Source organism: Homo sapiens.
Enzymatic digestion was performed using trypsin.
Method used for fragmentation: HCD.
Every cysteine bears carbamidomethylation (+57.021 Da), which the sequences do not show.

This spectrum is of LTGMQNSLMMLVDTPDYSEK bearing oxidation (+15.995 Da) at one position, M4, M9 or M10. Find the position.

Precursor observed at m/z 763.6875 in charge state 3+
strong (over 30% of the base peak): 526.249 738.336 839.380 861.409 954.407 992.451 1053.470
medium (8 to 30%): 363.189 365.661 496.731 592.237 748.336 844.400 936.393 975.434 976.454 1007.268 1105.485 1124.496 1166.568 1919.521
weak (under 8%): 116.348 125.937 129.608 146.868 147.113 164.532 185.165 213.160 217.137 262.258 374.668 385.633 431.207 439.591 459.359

The modified residue is M4: LTGM[Oxidation]QNSLMMLVDTPDYSEK. The ion evidence from b(7) at 748.336 and b(8) at 861.409 matches a modified M4 and not a modification on M9. Ion evidence (b(7) at 748.336, b(8) at 861.409 and b(9) at 992.451) fits M4, not M10.

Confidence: 98%
Fragment ions:
  147.113 y(1) +K
  363.189 y(3) +SE
  526.249 y(4) +Y
  738.336 y(6) +PD
  839.380 y(7) +T
  954.407 y(8) +D
  1053.470 y(9) +V
  1166.568 y(10) +L
  748.336 b(7)
  861.409 b(8) +L
  992.451 b(9) +M
  936.393 y(8)-H2O
  844.400 b(8)-NH3
  975.434 b(9)-NH3
  1105.485 b(10)-H2O
  185.165 internal LV-CO
  213.160 internal LV